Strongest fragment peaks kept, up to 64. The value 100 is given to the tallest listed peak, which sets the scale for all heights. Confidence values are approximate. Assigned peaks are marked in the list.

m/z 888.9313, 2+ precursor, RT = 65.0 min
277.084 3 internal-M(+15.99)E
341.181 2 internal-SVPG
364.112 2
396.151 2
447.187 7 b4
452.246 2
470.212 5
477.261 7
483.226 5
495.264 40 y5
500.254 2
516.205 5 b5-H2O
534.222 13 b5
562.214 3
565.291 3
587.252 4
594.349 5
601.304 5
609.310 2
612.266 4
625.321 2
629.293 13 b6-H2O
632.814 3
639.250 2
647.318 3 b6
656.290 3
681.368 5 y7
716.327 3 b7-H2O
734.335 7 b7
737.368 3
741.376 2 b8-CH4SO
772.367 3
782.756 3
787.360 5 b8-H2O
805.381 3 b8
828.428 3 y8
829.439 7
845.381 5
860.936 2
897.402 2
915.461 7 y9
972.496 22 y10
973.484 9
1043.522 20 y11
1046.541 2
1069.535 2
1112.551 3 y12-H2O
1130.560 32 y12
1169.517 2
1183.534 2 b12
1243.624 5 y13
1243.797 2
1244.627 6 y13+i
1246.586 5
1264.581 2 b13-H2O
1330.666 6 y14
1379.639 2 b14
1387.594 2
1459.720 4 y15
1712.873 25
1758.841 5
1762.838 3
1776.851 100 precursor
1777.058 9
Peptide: GLM(+15.99)ESISAGSFSVPGGHK - confident, 99%
Calculated mass: 1775.8512 Da
Share of listed intensity explained: 68%
Cleavages seen: 12 of 17
Organism: Homo sapiens

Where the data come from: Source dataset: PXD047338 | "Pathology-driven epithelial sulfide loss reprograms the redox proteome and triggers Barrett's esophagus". Source species: Homo sapiens. Digestion enzyme: trypsin. Analysis was carried out on timsTOF Pro 2.